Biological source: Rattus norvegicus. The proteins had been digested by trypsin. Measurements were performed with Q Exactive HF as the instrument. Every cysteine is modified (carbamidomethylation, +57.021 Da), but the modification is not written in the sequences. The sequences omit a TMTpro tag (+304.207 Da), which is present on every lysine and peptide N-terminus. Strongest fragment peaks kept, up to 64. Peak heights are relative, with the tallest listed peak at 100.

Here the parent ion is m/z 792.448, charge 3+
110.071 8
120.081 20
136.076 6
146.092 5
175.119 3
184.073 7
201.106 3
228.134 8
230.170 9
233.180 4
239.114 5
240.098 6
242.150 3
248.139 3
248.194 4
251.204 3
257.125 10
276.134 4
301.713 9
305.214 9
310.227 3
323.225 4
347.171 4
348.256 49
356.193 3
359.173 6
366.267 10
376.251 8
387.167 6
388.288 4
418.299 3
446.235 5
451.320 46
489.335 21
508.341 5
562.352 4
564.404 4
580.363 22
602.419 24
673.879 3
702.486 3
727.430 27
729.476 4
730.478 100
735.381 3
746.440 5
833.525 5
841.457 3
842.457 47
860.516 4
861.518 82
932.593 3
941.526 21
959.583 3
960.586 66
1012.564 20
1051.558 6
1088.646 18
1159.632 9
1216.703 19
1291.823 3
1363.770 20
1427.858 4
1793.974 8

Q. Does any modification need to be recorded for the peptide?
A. No reportable modification.

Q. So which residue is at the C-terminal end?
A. K = lysine.

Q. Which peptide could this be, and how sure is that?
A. ALLQMVQQFAVDFEK (confidence 99%)

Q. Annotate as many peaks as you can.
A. 120.081: imm(F); 228.134: internal VQ; 242.150: internal LQ; 248.139: internal QF-CO; 257.125: internal QQ; 276.134: internal QF; 305.214: intact tag; 347.171: internal QFA; 348.256: a1; 356.193: internal VQQ; 359.173: internal QMV; 376.251: b1; 451.320: y1; 489.335: b2; 562.352: y2-H2O; 580.363: y2; 602.419: b3; 702.486: a4; 727.430: y3; 730.478: b4; 833.525: a5; 842.457: y4; 861.518: b5; 932.593: a6; 941.526: y5; 960.586: b6; 1012.564: y6; 1088.646: b7; 1159.632: y7; 1216.703: b8; 1363.770: b9